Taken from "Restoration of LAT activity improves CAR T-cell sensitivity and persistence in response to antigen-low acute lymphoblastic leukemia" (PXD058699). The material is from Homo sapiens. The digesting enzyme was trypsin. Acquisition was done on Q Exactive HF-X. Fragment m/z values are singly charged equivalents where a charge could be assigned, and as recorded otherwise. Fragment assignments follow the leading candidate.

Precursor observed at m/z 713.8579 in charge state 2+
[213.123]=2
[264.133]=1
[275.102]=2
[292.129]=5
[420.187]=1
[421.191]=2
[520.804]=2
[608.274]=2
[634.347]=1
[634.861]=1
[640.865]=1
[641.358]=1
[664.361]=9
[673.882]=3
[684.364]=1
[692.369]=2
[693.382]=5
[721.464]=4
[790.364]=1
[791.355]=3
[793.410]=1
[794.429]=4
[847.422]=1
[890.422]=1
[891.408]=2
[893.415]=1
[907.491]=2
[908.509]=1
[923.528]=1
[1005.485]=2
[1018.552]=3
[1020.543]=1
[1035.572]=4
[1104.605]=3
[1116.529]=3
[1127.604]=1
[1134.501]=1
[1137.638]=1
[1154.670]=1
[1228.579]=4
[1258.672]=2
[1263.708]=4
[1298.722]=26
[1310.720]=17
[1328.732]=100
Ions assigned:
b6-H3PO4 608.274
y6 721.464
b9-H3PO4 907.491
b9-H3PO4 isotope 908.509
y8 923.528
b10-H3PO4 1020.543
y10-H3PO4 1154.670
b11-H2O 1228.579
Peptide: SSS[Phospho]R[Label:13C(6)]SDLSVIQR[Label:13C(6)] - 35% / S[Phospho]SSR[Label:13C(6)]SDLSVIQR[Label:13C(6)] - 30% / SS[Phospho]SR[Label:13C(6)]SDLSVIQR[Label:13C(6)] - 15% / none of these - 20%
Organism: Homo sapiens; Measured neutral mass: 1425.701 Da